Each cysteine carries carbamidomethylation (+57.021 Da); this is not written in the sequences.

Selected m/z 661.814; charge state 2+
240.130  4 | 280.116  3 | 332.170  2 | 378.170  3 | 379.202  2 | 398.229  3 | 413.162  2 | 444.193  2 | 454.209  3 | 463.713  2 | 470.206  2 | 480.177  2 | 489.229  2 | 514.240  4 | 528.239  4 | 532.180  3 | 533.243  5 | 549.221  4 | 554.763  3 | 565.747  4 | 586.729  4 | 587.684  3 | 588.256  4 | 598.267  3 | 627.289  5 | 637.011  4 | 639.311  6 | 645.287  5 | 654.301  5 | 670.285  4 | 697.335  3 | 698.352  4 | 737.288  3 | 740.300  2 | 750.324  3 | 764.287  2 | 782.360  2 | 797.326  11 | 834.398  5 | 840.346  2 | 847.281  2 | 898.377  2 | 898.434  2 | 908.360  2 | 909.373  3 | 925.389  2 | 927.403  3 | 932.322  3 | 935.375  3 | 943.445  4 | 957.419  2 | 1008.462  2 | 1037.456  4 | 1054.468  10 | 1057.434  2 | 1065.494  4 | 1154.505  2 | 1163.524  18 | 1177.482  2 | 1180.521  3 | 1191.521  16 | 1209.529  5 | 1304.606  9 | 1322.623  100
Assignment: KEGSSHNWQHI [very strong]
Elemental formula: C57H83N19O18; Monoisotopic mass: 1321.6163 Da; Explained intensity: 52%; Bonds covered: 7 of 10; Source protein: Aspartate aminotransferase, mitochondrial (Got2, P05202); Protein positions: 364-374; Order not shown by the fragments: K1-E2, N7-W8
Fragment matches:
697.335 y5
834.398 y6
1008.462 y8
1065.494 y9
533.243 y9++
489.229 b5
463.713 b8++
1054.468 b9
1191.521 b10
1177.482 y10-NH3
240.130 b2-H2O
909.373 b8-NH3
1037.456 b9-NH3
1163.524 a10
1322.623 precursor

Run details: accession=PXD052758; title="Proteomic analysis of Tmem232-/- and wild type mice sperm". Origin (species): Mus musculus. Recorded for this sample: material: sperm from caudal epididymis; time: 8 weeks old; multiplexed genotypes: Tmem232 knockout and wild type. The digest was prepared with trypsin. Acquired on timsTOF Pro. Where isotope peaks gave a fragment's charge, it was converted to its singly charged m/z.